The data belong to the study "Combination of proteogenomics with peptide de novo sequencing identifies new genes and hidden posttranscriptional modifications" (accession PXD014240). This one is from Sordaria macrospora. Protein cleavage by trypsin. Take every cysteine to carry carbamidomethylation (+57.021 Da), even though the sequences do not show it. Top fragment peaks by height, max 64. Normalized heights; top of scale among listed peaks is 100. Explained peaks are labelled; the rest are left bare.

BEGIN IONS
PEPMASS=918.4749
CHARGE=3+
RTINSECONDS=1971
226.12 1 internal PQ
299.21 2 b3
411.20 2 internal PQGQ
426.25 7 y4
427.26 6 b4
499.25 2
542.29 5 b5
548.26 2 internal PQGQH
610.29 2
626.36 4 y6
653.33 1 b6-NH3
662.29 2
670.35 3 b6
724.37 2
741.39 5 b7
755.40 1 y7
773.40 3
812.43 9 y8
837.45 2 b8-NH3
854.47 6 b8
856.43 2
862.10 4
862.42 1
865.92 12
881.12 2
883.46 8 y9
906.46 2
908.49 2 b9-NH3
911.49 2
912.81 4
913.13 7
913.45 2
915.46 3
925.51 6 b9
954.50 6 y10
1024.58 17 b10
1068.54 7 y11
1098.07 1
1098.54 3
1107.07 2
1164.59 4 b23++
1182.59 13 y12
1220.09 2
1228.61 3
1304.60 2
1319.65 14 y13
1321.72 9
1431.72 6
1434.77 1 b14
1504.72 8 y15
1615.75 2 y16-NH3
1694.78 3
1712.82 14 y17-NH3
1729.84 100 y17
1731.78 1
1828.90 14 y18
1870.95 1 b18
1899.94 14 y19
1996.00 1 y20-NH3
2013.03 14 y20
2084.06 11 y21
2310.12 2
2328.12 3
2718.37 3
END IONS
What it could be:
#1 LGKQDQALAVPQGQHNNAAGESLPGPR (confidence 99%)
Modifications: none | Intensity explained: 77% | Bond coverage: 18 of 26 | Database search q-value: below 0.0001 | Source protein: PPM-type phosphatase domain-containing protein (SMACR_12795, A0A8S8ZX56) | Observed mass: 2752.403 Da | Order not shown by the fragments: L1-K3, P11-Q12, G13-Q14, S22-L23, P24-R27